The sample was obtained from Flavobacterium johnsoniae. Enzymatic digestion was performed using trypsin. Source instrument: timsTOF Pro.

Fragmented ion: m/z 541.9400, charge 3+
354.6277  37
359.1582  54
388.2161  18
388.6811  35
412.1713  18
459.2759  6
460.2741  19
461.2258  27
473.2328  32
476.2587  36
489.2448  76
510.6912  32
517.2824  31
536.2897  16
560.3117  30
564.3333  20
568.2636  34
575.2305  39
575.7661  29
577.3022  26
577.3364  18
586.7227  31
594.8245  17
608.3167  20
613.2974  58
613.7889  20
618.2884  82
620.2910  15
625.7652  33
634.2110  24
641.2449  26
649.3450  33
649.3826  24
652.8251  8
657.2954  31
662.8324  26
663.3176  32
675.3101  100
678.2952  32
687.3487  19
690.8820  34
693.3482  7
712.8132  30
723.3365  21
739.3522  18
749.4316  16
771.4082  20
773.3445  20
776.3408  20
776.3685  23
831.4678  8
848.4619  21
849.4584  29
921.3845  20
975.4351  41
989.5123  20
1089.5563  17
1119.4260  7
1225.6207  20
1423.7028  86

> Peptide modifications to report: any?
No reportable modification.

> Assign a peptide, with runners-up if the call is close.
1) SLTPHIGAATGEAQDR | 99%

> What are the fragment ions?
675.3101 -> y(6); 1423.7028 -> y(14); 618.2884 -> y(5); 489.2448 -> y(4); 613.2974 -> y(12)^2; 359.1582 -> internal ATGE; 975.4351 -> y(10); 388.6811 -> y(7)^2; 657.2954 -> y(6)-H2O; 848.4619 -> b(9); 776.3408 -> y(7); 536.2897 -> b(5); 652.8251 -> y(13)-H2O^2

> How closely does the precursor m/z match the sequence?
The error is -1.9 ppm relative to the theoretical m/z of 541.9410.

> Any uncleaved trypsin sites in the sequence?
No site was missed.